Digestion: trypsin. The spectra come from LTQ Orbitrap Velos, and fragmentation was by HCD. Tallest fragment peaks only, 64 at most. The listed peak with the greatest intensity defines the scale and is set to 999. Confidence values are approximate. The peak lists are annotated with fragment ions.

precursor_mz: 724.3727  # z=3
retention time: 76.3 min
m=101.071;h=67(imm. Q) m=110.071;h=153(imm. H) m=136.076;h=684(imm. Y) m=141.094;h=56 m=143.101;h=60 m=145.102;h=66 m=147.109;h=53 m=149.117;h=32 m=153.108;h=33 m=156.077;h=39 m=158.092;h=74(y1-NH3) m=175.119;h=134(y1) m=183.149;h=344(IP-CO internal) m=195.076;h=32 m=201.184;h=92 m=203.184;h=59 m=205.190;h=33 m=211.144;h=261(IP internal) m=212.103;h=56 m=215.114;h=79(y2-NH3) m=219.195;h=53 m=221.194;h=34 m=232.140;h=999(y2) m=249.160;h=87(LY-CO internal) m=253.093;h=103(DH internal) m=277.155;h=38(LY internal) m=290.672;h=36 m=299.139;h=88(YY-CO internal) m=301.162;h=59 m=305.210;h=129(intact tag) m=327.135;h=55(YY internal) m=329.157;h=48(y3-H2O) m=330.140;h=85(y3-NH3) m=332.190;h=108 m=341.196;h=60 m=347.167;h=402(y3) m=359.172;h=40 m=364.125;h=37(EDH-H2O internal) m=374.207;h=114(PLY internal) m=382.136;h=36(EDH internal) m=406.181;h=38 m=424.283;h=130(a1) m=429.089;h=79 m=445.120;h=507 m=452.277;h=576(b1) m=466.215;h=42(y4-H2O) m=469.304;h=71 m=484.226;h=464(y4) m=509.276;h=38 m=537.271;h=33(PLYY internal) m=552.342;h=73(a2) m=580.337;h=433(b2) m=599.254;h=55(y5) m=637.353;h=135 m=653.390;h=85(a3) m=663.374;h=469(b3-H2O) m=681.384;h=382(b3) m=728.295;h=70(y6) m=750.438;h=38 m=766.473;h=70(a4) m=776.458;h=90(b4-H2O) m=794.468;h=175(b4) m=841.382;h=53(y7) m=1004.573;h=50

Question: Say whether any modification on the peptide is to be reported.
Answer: Yep: an iTRAQ 8-plex tag on the N-terminus and deamidation on N13.

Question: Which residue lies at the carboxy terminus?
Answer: R (arginine).

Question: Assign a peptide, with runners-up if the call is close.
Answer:
- (itraq8)-FQTIPLYYIEDHN(deam)GR (0.99)

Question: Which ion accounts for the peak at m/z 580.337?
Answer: m/z 580.337 is b2: the first 2 residues (FQ), charge 1+.

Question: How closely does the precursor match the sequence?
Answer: The computed m/z is 724.3740; the error is therefore -1.8 ppm.